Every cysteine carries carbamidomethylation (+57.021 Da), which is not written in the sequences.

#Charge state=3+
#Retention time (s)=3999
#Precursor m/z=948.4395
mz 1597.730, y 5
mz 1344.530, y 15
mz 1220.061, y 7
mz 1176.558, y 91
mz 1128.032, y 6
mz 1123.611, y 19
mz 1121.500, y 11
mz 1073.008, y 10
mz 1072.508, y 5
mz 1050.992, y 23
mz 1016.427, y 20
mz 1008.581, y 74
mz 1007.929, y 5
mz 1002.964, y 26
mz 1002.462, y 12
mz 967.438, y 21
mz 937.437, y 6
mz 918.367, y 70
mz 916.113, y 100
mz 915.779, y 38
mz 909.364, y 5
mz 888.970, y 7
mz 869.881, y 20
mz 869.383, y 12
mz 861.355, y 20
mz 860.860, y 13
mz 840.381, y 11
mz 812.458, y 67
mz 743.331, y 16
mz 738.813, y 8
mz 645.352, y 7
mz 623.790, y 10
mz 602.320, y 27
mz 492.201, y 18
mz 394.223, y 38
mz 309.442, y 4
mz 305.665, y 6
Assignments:
394.223,b4-H3PO4
492.201,b4
602.320,y6
623.790,b12 2+
645.352,b7-H3PO4
738.813,b14 2+
743.331,b7
812.458,y8
840.381,b8
860.860,b16 2+
861.355,b16 2+ 13C
869.383,b17-H3PO4 2+
869.881,b17-H3PO4 2+ 13C
909.364,b17-H2O 2+
915.779,precursor-H3PO4 3+
916.113,precursor-H3PO4 3+ 13C
918.367,b17 2+
937.437,b9
967.438,b19-H3PO4 2+
1002.462,y19 2+
1002.964,y19 2+ 13C
1008.581,y10
1016.427,b19 2+
1050.992,y20 2+
1072.508,b21-H3PO4 2+
1073.008,b21-H3PO4 2+ 13C
1121.500,b21 2+
1123.611,y11
1128.032,y22 2+
1176.558,y23 2+
1597.730,y15
Interpretation: GPRT[Phospho]PPGPPPPDDDEDDPVPLPVSGDK
Reliability: 0.90
Modifications: phosphorylation on T4; Elemental formula: C120H184N31O47P; Mass error: +9.4 ppm; Source protein: Protein virilizer homolog (VIRMA, Q69YN4); Protein's organism: Homo sapiens; Order taken from the database: G1-T4, P6-G7, P10-D12, E15-D16, P18-V19, P20-L21, P22-K27

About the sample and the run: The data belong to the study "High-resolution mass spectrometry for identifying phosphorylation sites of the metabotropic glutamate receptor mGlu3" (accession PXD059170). The biological source of the sample is Homo sapiens. The sample: strain: HEK293F; material: purified mGlu3-beta-arrestin1-scFv30 protein complex; genotype: co-expression of FLAG-mGlu3, beta-arrestin1-scFv30 and GRK2; medium: SMM293-TII expression medium; time: 48 h post-transfection; extract: Fe-NTA phosphopeptide enrichment of tryptic digest. Protein digestion was performed with trypsin. Instrument: Orbitrap Fusion, CID.